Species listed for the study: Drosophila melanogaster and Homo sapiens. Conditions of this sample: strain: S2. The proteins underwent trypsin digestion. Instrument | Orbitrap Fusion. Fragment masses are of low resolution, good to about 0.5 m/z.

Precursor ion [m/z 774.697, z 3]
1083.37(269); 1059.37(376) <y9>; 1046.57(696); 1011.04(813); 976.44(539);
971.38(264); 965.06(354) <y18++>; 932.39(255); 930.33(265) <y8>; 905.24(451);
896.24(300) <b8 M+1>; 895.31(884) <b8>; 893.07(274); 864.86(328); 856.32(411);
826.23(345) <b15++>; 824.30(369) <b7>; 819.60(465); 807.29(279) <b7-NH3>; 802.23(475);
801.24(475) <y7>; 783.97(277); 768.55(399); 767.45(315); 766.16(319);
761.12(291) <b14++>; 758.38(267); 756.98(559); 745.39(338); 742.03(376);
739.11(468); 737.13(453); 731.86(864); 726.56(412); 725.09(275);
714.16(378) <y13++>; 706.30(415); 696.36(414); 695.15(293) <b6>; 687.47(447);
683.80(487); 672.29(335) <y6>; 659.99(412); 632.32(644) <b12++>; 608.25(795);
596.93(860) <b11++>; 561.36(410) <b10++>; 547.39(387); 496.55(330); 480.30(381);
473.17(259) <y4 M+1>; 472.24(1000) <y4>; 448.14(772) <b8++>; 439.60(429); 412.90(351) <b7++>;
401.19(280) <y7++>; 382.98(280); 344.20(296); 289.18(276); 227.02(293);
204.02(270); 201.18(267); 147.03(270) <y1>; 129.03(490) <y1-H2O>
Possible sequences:
  KHKGDEEAPEAAEEEAEPVEK	secure, 99%
Intensity explained: 38%; Bond coverage: 12 of 20; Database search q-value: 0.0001; Order not shown by the fragments: K1-K3, G4-E6, P9-E10, A16-E17, P18-E20